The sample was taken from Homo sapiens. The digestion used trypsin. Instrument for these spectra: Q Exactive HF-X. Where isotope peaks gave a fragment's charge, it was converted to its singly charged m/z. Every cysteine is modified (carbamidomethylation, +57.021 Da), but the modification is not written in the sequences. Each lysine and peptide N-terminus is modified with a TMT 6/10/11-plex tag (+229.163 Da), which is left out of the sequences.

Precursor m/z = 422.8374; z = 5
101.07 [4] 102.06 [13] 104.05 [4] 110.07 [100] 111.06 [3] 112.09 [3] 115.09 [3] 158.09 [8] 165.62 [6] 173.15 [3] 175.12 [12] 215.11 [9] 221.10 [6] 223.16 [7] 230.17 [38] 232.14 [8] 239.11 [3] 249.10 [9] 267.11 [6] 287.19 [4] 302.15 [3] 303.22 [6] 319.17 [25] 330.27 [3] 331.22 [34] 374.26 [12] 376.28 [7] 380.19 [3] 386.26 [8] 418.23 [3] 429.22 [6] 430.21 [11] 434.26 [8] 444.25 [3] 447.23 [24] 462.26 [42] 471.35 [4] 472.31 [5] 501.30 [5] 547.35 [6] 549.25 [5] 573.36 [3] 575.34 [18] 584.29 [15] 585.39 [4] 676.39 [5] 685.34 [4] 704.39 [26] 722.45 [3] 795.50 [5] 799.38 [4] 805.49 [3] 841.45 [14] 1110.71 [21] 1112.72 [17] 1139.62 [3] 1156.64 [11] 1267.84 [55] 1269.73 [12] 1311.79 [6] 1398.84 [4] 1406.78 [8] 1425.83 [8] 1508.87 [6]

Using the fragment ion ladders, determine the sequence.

Precursor at m/z 422.8374 and 5+, hence neutral mass 2109.151 Da.

y ladder, read from the C-terminal end, beginning with water plus a proton (19.018):
y1 175.12: +156.10 = R
y2 232.14: +57.02 = G
y3 319.17: +87.03 = S
y4 447.23: +128.06 = Q
y5 584.29: +137.06 = H
y6 685.34: +101.05 = T
y7 799.38: +114.04 = N
y8 1156.64: +357.26 = K(+229.16)
y9 1269.73: +113.09 = L/I
y10 1406.78: +137.05 = H
What remains between the final y ion and the whole peptide (MH+)? 703.38 = an unread stretch

Start at 1.007 (a proton) and follow the b series from the N-terminus:
b1 331.22: +330.21 = T with the terminal +229.16
b2 462.26: +131.04 = M
b3 575.34: +113.08 = L/I
b4 704.39: +129.05 = E
b5 841.45: +137.06 = H
b7 1311.79: +470.34 = maybe K(+229.16) + L/I; order not shown
b8 1425.83: +114.04 = N

The matched peptide reads TMLEHLKNTHQSGR and has a calculated mass of 2109.152 Da. The mass differences alone cannot distinguish L from I.

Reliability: 99%
Annotation: 101.07 -> imm Q | 102.06 -> imm E | 104.05 -> imm M | 110.07 -> imm H | 112.09 -> imm R-NH3 | 158.09 -> y1-NH3 | 175.12 -> y1 | 215.11 -> y2-NH3 | 221.10 -> internal TH-H2O | 230.17 -> intact tag | 232.14 -> y2 | 239.11 -> internal TH | 249.10 -> internal EH-H2O | 267.11 -> internal EH | 302.15 -> y3-NH3 | 303.22 -> a1 | 319.17 -> y3 | 331.22 -> b1 | 380.19 -> internal LEH | 429.22 -> y4-H2O | 430.21 -> y4-NH3 | 434.26 -> a2 | 444.25 -> b2-H2O | 447.23 -> y4 | 462.26 -> b2 | 471.35 -> internal LK | 472.31 -> internal KN | 547.35 -> a3 | 573.36 -> internal KNT | 575.34 -> b3 | 584.29 -> y5 | 585.39 -> internal LKN | 676.39 -> a4 | 685.34 -> y6 | 704.39 -> b4 | 722.45 -> internal HLKN | 799.38 -> y7 | 841.45 -> b5 | 1139.62 -> y8-NH3 | 1156.64 -> y8 | 1269.73 -> y9 | 1311.79 -> b7 | 1406.78 -> y10 | 1425.83 -> b8 | 1508.87 -> b9-H2O